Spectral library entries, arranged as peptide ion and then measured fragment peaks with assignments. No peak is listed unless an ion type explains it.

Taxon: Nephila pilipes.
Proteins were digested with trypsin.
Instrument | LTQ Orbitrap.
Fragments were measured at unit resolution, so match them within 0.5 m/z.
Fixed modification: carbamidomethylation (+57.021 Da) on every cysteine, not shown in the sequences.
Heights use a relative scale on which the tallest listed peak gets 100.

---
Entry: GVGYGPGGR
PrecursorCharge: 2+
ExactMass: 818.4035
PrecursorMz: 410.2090
mass_to_charge: [129.1, 157.0, 332.1, 349.1, 377.1, 386.2, 387.2, 434.0, 443.3, 444.4, 606.4, 663.4, 664.4]
ab: [8, 14, 21, 22, 26, 27, 3, 17, 80, 5, 17, 100, 11]
assignment: ["a2", "b2", "y7++", "a4", "b4", "y4", "y4 M+1", "b5", "y5", "y5 M+1", "y6", "y7", "y7 M+1"]
P(correct): 99%

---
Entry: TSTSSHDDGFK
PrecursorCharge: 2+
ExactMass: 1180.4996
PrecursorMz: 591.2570
mass_to_charge: [351.3, 359.7, 403.4, 446.9, 466.3, 488.4, 497.4, 531.8, 581.5, 582.5, 716.2, 718.4, 805.4, 831.3, 832.4, 874.3, 892.3, 993.4, 1035.5, 1080.5]
ab: [35, 5, 5, 7, 23, 41, 100, 5, 26, 79, 25, 28, 28, 43, 7, 6, 47, 36, 24, 35]
assignment: ["y3", "y6++", "y7++", "y8++", "y4", "y9-H2O++", "y9++", "y10-H2O++", "y5", "parent-H2O++", "b7", "y6", "y7", "b8", "b8 M+1", "y8-H2O", "y8", "y9", "b10", "y10"]
P(correct): 99%

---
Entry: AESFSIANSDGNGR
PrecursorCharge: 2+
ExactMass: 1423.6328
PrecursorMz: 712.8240
mass_to_charge: [232.2, 346.2, 403.3, 417.2, 518.3, 569.3, 604.0, 605.3, 612.8, 617.2, 701.4, 702.4, 703.9, 772.4, 773.4, 790.4, 791.6, 820.4, 903.5, 907.4, 972.5, 990.6, 1137.6, 1224.7]
ab: [4, 4, 21, 6, 17, 4, 15, 27, 17, 20, 6, 12, 29, 9, 16, 100, 5, 4, 19, 6, 6, 30, 6, 5]
assignment: ["y2", "y3", "y4", "b4-H2O", "y5", "y11++", "y12-H2O++", "y6", "y12++", "b6-H2O", "y7-H2O", "y7-NH3", "parent-H2O++", "y8-H2O", "y8-NH3", "y8", "y8 M+1", "b8", "y9", "b9", "y10-H2O", "y10", "y11", "y12"]
P(correct): 99%

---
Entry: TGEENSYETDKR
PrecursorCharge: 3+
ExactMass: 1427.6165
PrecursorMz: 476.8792
mass_to_charge: [152.2, 159.0, 270.2, 288.2, 303.3, 324.9, 418.3, 443.4, 450.0, 507.0, 519.4, 562.5, 618.1, 636.0, 648.3, 1126.3, 1141.5, 1252.6, 1327.5]
ab: [3, 6, 4, 4, 11, 3, 2, 2, 6, 19, 3, 16, 5, 100, 3, 6, 52, 23, 77]
assignment: ["y2++", "b2", "b3-H2O", "b3", "y2", "y5++", "y3", "y11+++", "y7++", "y8++", "y4", "y9-H2O++ or y9-NH3++", "b6", "y10++", "y5", "b10", "y9", "y10-H2O", "y11"]
P(correct): 99%